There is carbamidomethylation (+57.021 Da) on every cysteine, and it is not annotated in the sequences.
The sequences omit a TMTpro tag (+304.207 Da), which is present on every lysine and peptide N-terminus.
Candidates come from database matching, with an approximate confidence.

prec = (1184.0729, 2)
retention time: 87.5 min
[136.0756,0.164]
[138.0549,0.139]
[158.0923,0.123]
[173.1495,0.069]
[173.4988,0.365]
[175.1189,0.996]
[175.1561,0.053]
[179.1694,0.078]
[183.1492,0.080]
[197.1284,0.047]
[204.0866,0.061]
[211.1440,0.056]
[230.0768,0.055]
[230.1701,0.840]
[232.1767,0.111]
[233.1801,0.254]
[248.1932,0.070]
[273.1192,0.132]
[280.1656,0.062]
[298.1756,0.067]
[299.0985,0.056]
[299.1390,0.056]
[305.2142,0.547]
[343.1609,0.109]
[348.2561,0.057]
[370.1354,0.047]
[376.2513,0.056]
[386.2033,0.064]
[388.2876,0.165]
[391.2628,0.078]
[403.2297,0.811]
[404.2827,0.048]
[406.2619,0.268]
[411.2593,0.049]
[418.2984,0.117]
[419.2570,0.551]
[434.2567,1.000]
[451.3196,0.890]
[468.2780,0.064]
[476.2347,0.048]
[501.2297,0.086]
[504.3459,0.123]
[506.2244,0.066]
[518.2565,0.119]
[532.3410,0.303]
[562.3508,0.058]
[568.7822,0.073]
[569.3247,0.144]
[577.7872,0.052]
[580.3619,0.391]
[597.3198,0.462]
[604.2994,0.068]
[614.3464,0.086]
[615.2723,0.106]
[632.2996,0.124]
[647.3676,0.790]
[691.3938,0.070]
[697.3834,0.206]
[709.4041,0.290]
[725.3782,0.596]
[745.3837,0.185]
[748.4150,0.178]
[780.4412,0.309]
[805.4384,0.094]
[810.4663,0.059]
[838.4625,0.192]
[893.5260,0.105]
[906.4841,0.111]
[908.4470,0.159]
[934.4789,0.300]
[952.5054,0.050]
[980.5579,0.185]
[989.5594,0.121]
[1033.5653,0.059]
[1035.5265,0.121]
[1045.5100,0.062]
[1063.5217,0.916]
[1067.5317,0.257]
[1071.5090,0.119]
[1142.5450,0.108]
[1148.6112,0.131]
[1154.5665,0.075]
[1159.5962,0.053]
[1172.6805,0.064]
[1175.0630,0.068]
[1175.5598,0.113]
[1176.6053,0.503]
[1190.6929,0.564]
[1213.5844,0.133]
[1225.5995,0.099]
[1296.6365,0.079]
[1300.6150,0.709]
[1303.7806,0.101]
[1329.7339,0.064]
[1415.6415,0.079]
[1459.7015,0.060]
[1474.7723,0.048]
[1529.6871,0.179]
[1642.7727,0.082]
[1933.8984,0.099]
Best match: EYQLNDSAAYYLNDLDR
Conf.: confident
Chemical formula: C98[13C]7H156N24[15N]2O36
Calculated mass: 2366.1351 Da
Mass error: -1.6 ppm
Stretches of unproven order: L15-D16
Ions assigned:
- 434.2567: b1
- 175.1189: y1
- 403.2297: y3
- 1300.6150: y11
- 725.3782: b3
- 305.2142: tag ion
- 597.3198: b2
- 406.2619: a1
- 1067.5317: b6
- 697.3834: a3
- 838.4625: b4
- 745.3837: y6
- 1529.6871: y13
- 136.0756: immonium Y
- 908.4470: y7
- 569.3247: a2
- 1213.5844: y10
- 273.1192: y2-NH3
- 632.2996: y5
- 158.0923: y1-NH3
- 1071.5090: y8
- 518.2565: y4
- 1175.5598: p-NH3²⁺
- 343.1609: internal LND
- 1142.5450: y9
- 615.2723: y5-NH3
- 1225.5995: b8
- 1933.8984: y16
- 501.2297: y4-NH3
- 1642.7727: y14
- 1296.6365: b9
- 1415.6415: y12
- 1154.5665: b7
- 1175.0630: p-H2O²⁺
- 506.2244: internal YLND
- 386.2033: y3-NH3
- 1459.7015: b10
- 810.4663: a4
- 230.0768: internal ND
- 952.5054: b5

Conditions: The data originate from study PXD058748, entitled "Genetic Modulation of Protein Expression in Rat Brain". This one is from Rattus norvegicus. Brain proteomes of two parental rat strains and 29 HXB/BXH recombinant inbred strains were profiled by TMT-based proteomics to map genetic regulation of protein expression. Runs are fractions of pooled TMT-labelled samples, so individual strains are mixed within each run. Enzymatic digestion was performed using trypsin. MS/MS on Orbitrap Fusion, fragmentation by HCD.